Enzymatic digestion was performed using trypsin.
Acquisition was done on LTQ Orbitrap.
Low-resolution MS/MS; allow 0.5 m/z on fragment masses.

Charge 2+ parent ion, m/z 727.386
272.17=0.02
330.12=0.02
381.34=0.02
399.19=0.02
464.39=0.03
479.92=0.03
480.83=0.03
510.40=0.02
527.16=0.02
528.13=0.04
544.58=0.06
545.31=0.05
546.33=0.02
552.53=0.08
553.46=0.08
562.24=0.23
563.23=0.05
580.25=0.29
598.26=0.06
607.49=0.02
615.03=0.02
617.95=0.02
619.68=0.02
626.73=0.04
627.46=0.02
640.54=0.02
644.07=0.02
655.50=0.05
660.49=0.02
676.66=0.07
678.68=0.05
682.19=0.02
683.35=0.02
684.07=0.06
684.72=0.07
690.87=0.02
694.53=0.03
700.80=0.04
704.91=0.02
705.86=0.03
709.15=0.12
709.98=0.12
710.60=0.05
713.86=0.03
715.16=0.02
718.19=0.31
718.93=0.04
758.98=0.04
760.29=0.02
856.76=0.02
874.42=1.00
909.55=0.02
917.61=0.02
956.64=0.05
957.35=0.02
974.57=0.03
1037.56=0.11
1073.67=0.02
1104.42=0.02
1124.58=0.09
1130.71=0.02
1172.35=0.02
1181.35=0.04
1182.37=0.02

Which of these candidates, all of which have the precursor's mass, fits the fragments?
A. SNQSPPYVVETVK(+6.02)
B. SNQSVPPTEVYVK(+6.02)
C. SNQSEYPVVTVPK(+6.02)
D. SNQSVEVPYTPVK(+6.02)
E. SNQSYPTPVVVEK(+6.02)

E, which is SNQSYPTPVVVEK(+6.02).

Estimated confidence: 0.99
Annotation: 874.42 (y8) | 718.19 (precursor-H2O^2) | 580.25 (b5) | 562.24 (b5-H2O) | 1037.56 (y9) | 1124.58 (y10) | 974.57 (b9) | 957.35 (b9-NH3) | 381.34 (y3) | 330.12 (b3)